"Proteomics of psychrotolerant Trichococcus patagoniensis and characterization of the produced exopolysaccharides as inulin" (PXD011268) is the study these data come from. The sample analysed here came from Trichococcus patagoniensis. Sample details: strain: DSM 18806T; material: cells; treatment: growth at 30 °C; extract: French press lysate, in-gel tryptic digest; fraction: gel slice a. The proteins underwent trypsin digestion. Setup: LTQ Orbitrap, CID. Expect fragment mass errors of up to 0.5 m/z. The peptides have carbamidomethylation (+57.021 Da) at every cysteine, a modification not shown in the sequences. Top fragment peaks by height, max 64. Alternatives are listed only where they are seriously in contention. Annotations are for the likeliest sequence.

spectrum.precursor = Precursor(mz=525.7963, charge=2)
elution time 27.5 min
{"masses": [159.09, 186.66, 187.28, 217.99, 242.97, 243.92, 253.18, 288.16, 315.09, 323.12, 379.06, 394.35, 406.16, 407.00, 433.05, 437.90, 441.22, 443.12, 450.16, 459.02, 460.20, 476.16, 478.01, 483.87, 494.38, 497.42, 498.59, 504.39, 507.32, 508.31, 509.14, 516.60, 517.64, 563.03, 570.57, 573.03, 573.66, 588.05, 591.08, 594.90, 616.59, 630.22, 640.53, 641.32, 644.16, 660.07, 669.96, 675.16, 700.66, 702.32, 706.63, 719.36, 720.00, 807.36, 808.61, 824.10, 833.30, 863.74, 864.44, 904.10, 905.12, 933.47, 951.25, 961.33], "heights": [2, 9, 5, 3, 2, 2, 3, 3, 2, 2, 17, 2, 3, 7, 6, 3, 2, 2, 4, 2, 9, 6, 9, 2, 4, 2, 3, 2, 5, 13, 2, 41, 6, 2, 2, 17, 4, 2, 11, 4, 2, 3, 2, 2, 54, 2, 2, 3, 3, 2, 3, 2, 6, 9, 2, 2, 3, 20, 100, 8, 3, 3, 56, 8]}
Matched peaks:
217.99 y2
460.20 y4
644.16 y6
807.36 y7
864.44 y8
951.25 y9
476.16 y9++
186.66 b2
407.00 b4
478.01 b5
591.08 b6
720.00 b7
833.30 b8
904.10 b9
443.12 y4-NH3
379.06 a4
573.03 y5 or b6-H2O
516.60 prec-H2O++
905.12 b9 isotope
Candidate peptides: {"VSGYALELAK": "99%"}
Chemical formula: C48H79N11O15
Monoisotopic mass: 1049.5757 Da
Error: +2.2 ppm
Bonds covered: 9 of 9
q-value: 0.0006
Observed mass: 1049.578 Da
Order not shown by the fragments: none